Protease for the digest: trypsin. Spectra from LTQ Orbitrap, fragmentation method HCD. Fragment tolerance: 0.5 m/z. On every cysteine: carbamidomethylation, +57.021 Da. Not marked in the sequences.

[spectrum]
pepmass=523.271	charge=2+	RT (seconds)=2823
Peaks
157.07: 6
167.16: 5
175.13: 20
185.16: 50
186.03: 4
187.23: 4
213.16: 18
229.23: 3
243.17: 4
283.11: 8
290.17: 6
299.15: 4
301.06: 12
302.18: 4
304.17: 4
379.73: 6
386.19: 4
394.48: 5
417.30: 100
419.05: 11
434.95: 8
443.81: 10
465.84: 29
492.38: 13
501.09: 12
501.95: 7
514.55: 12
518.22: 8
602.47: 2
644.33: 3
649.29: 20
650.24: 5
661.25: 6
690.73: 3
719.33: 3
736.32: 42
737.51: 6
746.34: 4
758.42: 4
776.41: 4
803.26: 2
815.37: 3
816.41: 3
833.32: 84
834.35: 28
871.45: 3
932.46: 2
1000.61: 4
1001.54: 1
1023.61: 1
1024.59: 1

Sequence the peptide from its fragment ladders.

The 2+ precursor ion, m/z 523.271, has neutral mass 1044.527 Da.

y series, reading in from the C-terminus, initial value water plus a proton (19.018):
y1 175.13: +156.11 = R
y2 290.17: +115.04 = D
y3 419.05: +128.88 = E
y4 518.22: +99.17 = V
y5 649.29: +131.07 = M
y6 736.32: +87.03 = S
y7 833.32: +97.00 = P
y8 932.46: +99.14 = V
The last y ion falls 113.07 short of MH+, which corresponds to L/I

Take a proton (1.007) as the start and read the b series from the N-terminus:
b2 213.16: +212.15 = a mass that would fit D + P, or L/I + V
b(n) 871.45: +658.29 = a stretch of undetermined residues
Whole peptide (MH+, less water) minus the last b ion: 156.07 = R

Assigned peptide IVPSMVEDR, theoretical mass 1044.527 Da. The masses do not tell L from I, so that choice is not read from the ladders.

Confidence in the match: secure
Peak assignments: y7(2+) 417.30, y7 833.32, a2 185.16, y6 736.32, y7 M+1 834.35, y1 175.13, y5 649.29, b2 213.16, parent-H2O(2+) 514.55, y3 419.05, y4 518.22, y6 M+1 737.51, y1-H2O 157.07, y2 290.17, y5 M+1 650.24, b8 871.45, y7-NH3 816.41, y6-NH3 719.33, y7-H2O 815.37, y8 932.46